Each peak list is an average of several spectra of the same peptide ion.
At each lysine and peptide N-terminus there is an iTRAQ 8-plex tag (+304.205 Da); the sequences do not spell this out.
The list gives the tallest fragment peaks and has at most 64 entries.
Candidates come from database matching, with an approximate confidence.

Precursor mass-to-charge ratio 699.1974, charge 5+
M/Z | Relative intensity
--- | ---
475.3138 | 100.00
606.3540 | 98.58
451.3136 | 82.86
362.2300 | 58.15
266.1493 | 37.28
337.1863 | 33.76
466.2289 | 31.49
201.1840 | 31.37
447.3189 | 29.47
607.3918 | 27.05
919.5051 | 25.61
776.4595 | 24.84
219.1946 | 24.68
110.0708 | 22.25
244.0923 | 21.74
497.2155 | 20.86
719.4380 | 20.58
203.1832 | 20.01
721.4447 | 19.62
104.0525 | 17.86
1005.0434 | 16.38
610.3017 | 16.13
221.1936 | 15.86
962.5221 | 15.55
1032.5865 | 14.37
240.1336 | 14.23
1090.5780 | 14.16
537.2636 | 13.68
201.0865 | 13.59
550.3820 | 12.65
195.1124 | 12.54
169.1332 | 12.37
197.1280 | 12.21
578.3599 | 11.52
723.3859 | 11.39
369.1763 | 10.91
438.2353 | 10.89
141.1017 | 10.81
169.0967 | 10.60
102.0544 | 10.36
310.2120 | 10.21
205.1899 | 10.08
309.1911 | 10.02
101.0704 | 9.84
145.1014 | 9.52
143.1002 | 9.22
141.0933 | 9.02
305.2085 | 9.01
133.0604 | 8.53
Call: GIMLGADQPVILHMLDIPPAAEALNGVK
Posterior probability: 0.90
Modified residues: only the fixed ones | Calculated monoisotopic mass: 3490.9505 Da | Matched intensity: 77% | Residues the ladder does not order: A6-D7, P9-D16, I17-L24, N25-G26
Marked peaks:
451.3136 y1
550.3820 y2
721.4447 y4
362.2300 b1
475.3138 b2
606.3540 b3
719.4380 b4
776.4595 b5
962.5221 b7
1090.5780 b8
1005.0434 b16²⁺
447.3189 a2
578.3599 a3
141.1017 PA-CO internal
169.0967 PA internal
169.1332 PV-CO internal
195.1124 PP internal
197.1280 PV internal
201.0865 AE internal
240.1336 PAA internal
244.0923 DQ internal
266.1493 PPA internal
310.2120 PVI internal
337.1863 PPAA internal
369.1763 PAAE internal
466.2289 PPAAE internal
497.2155 HMLD internal
537.2636 PPAAEA internal
101.0704 Imm-Q
102.0544 Imm-E
104.0525 Imm-M
110.0708 Imm-H
305.2085 intact tag

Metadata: Taxonomy: Arabidopsis thaliana. The experiment used HCD for fragmentation.